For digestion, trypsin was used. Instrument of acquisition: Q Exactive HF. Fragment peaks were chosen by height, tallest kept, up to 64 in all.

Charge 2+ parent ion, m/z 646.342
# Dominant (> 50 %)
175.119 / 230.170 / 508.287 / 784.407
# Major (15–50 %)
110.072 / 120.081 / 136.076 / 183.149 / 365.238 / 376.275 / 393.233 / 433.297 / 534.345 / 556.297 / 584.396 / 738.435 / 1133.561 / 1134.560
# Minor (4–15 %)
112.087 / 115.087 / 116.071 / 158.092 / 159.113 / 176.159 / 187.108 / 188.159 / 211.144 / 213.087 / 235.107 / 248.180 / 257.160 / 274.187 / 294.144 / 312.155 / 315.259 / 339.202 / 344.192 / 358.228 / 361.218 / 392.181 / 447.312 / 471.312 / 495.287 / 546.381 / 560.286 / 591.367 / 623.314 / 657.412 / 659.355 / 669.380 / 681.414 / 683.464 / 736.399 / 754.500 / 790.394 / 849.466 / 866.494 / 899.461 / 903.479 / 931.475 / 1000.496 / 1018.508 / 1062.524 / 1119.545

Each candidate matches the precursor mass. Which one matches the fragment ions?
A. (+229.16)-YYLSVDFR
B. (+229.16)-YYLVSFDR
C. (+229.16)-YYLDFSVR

Answer: C
Matched b and y ions: 8 for A, 8 for B and 13 for C.

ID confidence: secure
Assignments: 230.170 is intact tag, 508.287 is y4, 784.407 is b4, 175.119 is y1, 120.081 is imm F, 556.297 is b2, 393.233 is b1, 136.076 is imm Y, 365.238 is a1, 158.092 is y1-NH3, 931.475 is b5, 1018.508 is b6, 899.461 is y7, 669.380 is b3, 257.160 is y2-NH3, 159.113 is internal-SV-CO, 1000.496 is b6-H2O, 344.192 is y3-NH3, 112.087 is imm R-NH3, 187.108 is internal-SV, 392.181 is internal-YLD, 736.399 is y6, 274.187 is y2, 623.314 is y5, 235.107 is internal-FS, 361.218 is y3
Further peaks fit a co-eluting peptide: (+229.16)-QSDVMIVAGTLTNK(+229.16) (3+), giving 376.275 is y1, 560.286 is b3, 591.367 is y3, 659.355 is b4, 790.394 is b5, 903.479 is b6